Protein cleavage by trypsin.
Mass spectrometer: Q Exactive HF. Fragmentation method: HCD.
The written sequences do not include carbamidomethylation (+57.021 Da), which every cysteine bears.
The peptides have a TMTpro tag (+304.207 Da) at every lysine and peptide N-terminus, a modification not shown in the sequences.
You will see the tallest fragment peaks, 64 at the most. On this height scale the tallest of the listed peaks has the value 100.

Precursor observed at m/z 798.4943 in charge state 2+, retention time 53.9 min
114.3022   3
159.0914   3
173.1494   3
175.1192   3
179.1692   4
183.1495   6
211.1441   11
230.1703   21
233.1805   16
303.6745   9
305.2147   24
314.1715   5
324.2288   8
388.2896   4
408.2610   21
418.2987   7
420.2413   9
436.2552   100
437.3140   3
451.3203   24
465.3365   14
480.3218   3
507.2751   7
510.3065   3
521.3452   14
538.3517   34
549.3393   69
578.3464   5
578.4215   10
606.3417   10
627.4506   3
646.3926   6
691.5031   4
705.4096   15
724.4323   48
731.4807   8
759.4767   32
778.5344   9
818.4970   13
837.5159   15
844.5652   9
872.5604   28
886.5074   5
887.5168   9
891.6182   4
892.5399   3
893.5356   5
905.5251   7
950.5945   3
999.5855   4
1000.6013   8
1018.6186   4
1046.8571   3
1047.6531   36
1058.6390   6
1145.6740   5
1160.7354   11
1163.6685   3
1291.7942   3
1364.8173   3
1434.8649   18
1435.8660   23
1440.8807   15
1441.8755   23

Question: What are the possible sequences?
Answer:
  MLPLIWSK: 0.99

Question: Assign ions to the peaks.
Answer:
m/z 436.2552: b1
m/z 549.3393: b2
m/z 724.4323: y3
m/z 1047.6531: y6
m/z 538.3517: y2
m/z 759.4767: b4
m/z 872.5604: b5
m/z 451.3203: y1
m/z 305.2147: tag ion
m/z 408.2610: a1
m/z 837.5159: y4
m/z 521.3452: a2
m/z 211.1441: int(LP)
m/z 1160.7354: y7
m/z 844.5652: a5
m/z 324.2288: int(LPL)
m/z 731.4807: a4
m/z 1058.6390: b6
m/z 183.1495: int(LP-CO)
m/z 646.3926: b3
m/z 1145.6740: b7
m/z 510.3065: int(PLIW)
m/z 437.3140: int(LPLI)
m/z 950.5945: y5
m/z 159.0914: Imm-W

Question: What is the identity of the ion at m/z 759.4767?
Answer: m/z 759.4767 is labelled b4, which refers to the first 4 residues (MLPL), charge 1+.

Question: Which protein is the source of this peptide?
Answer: Condensin complex subunit 1 (NCAPD2, Q15021), residues 678 to 685.

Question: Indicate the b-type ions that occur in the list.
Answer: b1, b2, b3, b4, b5, b6 and b7.